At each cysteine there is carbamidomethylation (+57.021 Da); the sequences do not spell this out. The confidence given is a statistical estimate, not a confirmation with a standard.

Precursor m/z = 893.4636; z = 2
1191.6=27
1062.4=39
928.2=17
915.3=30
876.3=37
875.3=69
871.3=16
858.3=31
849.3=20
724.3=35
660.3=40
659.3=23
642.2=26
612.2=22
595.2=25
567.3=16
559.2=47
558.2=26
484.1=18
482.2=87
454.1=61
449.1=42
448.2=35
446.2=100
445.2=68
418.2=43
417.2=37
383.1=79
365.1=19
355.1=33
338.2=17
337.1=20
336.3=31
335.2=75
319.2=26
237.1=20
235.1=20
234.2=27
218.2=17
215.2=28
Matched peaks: {"218.2": "y2 or a3", "319.2": "y3", "355.1": "a4", "365.1": "b4-18", "383.1": "b4", "482.2": "b5", "567.3": "a6", "595.2": "b6", "724.3": "b7", "858.3": "y9", "871.3": "b8", "915.3": "y10", "928.2": "b9", "1062.4": "y11", "1191.6": "y12"}
Possible identities: {"SGTHVLEFGPGTGNLTAK": "90%"}
Modified residues: none | Elemental formula: C78H124N22O26 | Theoretical neutral mass: 1784.9057 Da | Precursor error: +3.9 ppm | Matched intensity: 34% | Cleavages seen: 7 of 17 | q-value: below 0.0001 | Source protein: Uncharacterized methyltransferase YrrT (yrrT, O32029) | Protein positions: 45-62 | Residues the ladder does not order: S1-H4, P10-L15, T16-K18

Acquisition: The sample was obtained from Bacillus subtilis subsp. subtilis NCIB 3610 = ATCC 6051 = DSM 10. Recorded for this sample: strain: NCIB 3610; material: pellicle biofilm cells; time: 28 h. The peptides result from digestion with trypsin. For these spectra the fragmentation method was HCD. Expect fragment mass errors of up to 0.5 m/z.